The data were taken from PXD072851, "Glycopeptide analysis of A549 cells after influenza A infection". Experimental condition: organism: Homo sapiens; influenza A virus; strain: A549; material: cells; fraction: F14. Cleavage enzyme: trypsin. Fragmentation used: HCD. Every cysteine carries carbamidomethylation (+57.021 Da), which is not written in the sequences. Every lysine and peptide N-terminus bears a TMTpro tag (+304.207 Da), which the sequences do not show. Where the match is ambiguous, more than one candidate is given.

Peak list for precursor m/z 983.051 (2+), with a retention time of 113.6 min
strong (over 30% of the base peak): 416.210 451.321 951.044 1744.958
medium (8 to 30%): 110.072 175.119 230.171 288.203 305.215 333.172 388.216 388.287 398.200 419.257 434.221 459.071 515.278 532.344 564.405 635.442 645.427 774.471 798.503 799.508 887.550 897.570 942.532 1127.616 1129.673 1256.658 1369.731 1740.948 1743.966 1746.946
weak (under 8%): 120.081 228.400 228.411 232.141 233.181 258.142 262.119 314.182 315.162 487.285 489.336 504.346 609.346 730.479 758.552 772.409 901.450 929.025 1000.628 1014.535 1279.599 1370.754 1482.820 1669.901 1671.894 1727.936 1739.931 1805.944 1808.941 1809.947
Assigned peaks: y1 175.119; y2 288.203; b1 419.257; b2 532.344; b3 645.427; b4 774.471; b5 887.550; b6 1000.628; b7 1129.673; y5-CH4SO 609.346; y6-CH4SO 772.409; y7-CH4SO 901.450; y8-CH4SO 1014.535; y9-CH4SO 1127.616; y10-CH4SO 1256.658; a2 504.346; p-CH4SO(2+) 951.044; immonium H 110.072; intact tag 305.215
Top hit: NLLELIEYTHM[+15.9949]LR (90%)
Matched intensity: 36%
Bond coverage: 9 of 12
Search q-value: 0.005